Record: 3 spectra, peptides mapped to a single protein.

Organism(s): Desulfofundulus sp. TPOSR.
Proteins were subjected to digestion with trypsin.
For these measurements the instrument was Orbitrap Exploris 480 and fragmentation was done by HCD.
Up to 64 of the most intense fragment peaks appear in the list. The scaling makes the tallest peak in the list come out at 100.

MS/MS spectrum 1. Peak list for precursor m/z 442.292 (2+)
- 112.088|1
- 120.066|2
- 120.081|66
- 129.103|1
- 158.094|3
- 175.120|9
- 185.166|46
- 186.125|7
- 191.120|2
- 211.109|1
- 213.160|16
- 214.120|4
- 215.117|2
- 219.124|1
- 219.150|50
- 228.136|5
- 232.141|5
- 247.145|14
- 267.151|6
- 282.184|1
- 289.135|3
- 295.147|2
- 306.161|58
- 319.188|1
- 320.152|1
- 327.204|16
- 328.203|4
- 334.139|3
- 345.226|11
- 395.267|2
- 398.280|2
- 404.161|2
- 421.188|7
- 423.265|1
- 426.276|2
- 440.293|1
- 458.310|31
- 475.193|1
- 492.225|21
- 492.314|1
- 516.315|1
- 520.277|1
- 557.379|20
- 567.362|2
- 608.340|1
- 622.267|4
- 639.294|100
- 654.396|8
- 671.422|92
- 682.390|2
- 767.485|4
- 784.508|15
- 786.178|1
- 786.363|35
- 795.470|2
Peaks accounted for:
175.120 y1 +R
232.141 y2 +G
345.226 y3 +L
458.310 y4 +L
557.379 y5 +V
671.422 y6 +N
784.508 y7 +L
213.160 b2 +VL
327.204 b3 +N
426.276 b4 +V
158.094 y1-NH3
215.117 y2-NH3
328.203 y3-NH3
654.396 y6-NH3
767.485 y7-NH3
185.166 a2
398.280 a4
186.125 int(NV-CO)
214.120 int(NV)
228.136 int(LN)
112.088 imm. R-NH3
Top candidate: VLNVLLGR (99%)

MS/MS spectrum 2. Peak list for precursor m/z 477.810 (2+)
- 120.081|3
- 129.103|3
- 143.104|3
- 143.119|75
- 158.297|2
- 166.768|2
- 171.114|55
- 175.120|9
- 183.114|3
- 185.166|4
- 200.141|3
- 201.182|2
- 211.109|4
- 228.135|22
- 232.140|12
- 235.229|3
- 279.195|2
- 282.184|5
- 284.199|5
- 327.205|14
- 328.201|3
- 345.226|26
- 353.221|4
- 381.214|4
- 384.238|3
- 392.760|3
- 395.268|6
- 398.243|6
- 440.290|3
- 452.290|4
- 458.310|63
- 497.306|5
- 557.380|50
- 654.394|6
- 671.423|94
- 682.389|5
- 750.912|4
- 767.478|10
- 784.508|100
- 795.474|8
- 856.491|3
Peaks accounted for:
175.120 y1 +R
232.140 y2 +G
345.226 y3 +L
458.310 y4 +L
557.380 y5 +V
279.195 y5(2+)
671.423 y6 +N
784.508 y7 +L
392.760 y7(2+)
171.114 b2 +AV
284.199 b3 +L
398.243 b4 +N
497.306 b5 +V
328.201 y3-NH3
654.394 y6-NH3
767.478 y7-NH3
384.238 y7-NH3(2+)
381.214 b4-NH3
143.119 a2
200.141 int(LN-CO)
228.135 int(LN)
327.205 int(VLN)
440.290 int(LNVL)
Top candidate: AVLNVLLGR (99%)

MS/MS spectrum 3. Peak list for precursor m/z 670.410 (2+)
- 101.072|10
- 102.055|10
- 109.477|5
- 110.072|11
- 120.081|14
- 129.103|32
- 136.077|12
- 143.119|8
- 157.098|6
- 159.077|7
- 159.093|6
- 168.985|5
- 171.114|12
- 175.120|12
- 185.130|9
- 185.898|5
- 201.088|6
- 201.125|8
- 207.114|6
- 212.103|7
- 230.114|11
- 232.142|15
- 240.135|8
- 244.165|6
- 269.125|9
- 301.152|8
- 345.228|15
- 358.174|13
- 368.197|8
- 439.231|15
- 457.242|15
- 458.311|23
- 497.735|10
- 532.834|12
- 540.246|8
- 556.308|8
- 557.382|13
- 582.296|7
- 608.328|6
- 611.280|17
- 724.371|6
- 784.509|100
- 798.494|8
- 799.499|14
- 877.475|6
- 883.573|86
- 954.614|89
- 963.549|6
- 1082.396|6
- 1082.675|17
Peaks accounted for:
175.120 y1 +R
232.142 y2 +G
345.228 y3 +L
458.311 y4 +L
557.382 y5 +V
784.509 y7 +LN
883.573 y8 +V
954.614 y9 +A
1082.675 y10 +Q
157.098 b2 +VG
457.242 b5 +TQA
556.308 b6 +V
240.135 b3-H2O
368.197 b4-H2O
439.231 b5-H2O
129.103 a2
143.119 int(AV-CO)
159.077 int(GT)
171.114 int(AV)
212.103 int(TQ-H2O)
230.114 int(TQ)
301.152 int(TQA)
358.174 int(GTQA)
101.072 imm. Q
Top candidate: VGTQAVLNVLLGR (99%)

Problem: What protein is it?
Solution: Oxaloacetate decarboxylase, alpha subunit (SAMN02745219_00413, A0A1M6BJ42, Desulfofundulus thermosubterraneus).

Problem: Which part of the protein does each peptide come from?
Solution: VGTQAVLNVLLGR (346-358), AVLNVLLGR (350-358), VLNVLLGR (351-358).

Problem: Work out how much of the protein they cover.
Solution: 13 of its 463 residues (3%).